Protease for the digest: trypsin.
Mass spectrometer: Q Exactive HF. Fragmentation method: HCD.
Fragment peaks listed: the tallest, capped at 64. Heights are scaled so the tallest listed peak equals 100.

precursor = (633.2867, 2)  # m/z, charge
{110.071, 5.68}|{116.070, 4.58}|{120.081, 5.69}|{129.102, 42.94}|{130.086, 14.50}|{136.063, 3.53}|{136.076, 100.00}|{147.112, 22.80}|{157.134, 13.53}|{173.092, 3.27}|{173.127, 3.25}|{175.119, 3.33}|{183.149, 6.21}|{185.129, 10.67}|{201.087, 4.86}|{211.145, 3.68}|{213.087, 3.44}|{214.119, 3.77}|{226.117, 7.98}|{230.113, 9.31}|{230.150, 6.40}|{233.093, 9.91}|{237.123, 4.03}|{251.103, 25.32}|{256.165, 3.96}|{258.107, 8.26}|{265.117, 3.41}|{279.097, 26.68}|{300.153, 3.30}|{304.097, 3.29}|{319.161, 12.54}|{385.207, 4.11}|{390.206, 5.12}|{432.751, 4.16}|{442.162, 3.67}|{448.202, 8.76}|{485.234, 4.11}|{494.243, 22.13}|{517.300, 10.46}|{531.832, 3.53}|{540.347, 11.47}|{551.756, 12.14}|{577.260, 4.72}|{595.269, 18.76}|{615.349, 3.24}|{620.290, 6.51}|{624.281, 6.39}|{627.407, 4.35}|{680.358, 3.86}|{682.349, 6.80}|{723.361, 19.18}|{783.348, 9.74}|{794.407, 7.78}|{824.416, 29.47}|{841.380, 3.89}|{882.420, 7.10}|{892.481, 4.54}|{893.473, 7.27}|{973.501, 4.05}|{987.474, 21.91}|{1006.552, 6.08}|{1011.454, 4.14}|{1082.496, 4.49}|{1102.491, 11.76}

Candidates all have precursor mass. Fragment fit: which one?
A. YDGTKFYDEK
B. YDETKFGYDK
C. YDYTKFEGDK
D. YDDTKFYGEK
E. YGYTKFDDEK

Final answer: C, YDYTKFEGDK.

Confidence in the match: very strong, 99%
Peak annotations: 147.112: y1 +K, 319.161: y3 +GD, 448.202: y4 +E, 595.269: y5 +F, 723.361: y6 +K, 824.416: y7 +T, 987.474: y8 +Y, 494.243: y8(2+), 1102.491: y9 +D, 551.756: y9(2+), 279.097: b2 +YD, 442.162: b3 +Y, 129.102: y1-H2O, 130.086: y1-NH3, 577.260: y5-H2O, 485.234: y8-H2O(2+), 251.103: a2, 624.281: prec-H2O(2+), 230.150: int. TK, 237.123: int. YT-CO, 265.117: int. YT, 120.081: imm. F, 136.076: imm. Y
Likely interfering peptide: ALAEVYGTEDAK/2 at m/z 633.81, with 185.129: b2, 256.165: b3, 385.207: b4, 620.290: y6, 783.348: y7, 882.420: y8, 1011.454: y9, 1082.496: y10